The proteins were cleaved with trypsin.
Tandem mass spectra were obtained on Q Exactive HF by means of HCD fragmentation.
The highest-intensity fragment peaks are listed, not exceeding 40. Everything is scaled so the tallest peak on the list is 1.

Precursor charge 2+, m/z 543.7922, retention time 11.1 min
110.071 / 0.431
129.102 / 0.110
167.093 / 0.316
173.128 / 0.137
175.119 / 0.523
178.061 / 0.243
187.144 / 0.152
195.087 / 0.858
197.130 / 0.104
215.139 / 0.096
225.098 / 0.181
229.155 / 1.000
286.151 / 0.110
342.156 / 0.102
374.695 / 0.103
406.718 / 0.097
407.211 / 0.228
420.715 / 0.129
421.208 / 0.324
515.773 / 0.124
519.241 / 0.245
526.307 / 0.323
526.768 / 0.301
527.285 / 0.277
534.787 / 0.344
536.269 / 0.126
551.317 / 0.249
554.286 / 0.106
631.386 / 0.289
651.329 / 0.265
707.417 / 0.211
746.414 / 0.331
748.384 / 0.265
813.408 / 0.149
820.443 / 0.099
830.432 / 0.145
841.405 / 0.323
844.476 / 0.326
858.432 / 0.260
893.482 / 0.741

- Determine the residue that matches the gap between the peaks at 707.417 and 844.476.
  The residue mass of histidine (H) is 137.059, which matches the gap of 137.059.

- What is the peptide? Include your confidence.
  1. QNHRPPQPL (confidence 98%)

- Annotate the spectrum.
  110.071 = immonium H, 225.098 = b2-H2O, 229.155 = y2, 420.715 = b7-H2O 2+, 421.208 = b7-NH3 2+, 519.241 = b4-NH3, 534.787 = parent-H2O 2+, 536.269 = b4, 551.317 = y5, 707.417 = y6, 830.432 = a7, 841.405 = b7-NH3, 844.476 = y7, 858.432 = b7

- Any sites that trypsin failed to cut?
  None present.

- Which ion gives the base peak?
  Peak at m/z 229.155, assigned y2: the last 2 residues (PL), charge 1+.

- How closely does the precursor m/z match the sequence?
  Theory gives m/z 543.7938; the error is then -2.9 ppm.

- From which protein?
  Carbonic anhydrase (LOC100847874, A0A0A0MP99), residues 244 to 252; the same sequence is also encoded elsewhere (other genes: 1).